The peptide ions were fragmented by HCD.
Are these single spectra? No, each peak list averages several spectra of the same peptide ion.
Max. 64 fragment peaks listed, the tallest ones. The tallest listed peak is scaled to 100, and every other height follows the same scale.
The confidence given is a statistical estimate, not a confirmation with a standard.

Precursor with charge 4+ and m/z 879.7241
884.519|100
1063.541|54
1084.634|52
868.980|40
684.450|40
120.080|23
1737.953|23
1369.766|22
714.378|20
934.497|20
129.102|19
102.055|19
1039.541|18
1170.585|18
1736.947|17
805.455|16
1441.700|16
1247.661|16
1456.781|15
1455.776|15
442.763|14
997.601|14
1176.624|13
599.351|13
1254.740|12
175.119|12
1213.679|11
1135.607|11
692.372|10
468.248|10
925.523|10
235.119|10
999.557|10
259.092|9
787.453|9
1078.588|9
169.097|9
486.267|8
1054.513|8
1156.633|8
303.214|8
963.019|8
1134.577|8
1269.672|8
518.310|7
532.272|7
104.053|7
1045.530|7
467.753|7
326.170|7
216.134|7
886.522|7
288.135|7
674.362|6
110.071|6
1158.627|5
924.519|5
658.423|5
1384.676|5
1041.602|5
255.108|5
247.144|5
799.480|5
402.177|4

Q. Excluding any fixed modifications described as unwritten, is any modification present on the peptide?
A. No, there is none to report.

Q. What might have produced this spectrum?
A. HPLAVSSLEELANGTFLPAIGEIDELDPKGVKR, probability 99%

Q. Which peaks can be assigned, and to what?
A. imm E = 102.055; imm H = 110.071; imm F = 120.080; int PA = 169.097; y_1 = 175.119; b_2 = 235.119; int EE = 259.092; y_2 = 303.214; int LDP = 326.170; b_9 2+ = 467.753; int PAIGE = 468.248; b_5 = 518.310; b_10 2+ = 532.272; b_7-H2O = 674.362; y_6 = 684.450; b_7 = 692.372; y_7 = 799.480; b_8 = 805.455; y_16 2+ = 868.980; y_17 2+ = 925.523; b_9 = 934.497; y_9 = 1041.602; b_10-H2O = 1045.530; b_10 = 1063.541; y_10 = 1156.633; b_11 = 1176.624; b_12 = 1247.661; y_13 = 1455.776; y_13 isotope = 1456.781; y_16 = 1736.947; y_16 isotope = 1737.953

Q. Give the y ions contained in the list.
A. y1, y2, y6, y7, y9, y10, y13, y16 and y17.

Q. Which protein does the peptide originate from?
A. 2-oxoglutarate dehydrogenase E1 component (sucA, P0AFG3), residues 784 to 816.

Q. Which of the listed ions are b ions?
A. b2, b5, b7, b8, b9, b10, b11 and b12.

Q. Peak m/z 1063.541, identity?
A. m/z 1063.541, ion b_10, the first 10 residues (HPLAVSSLEE), charge 1+.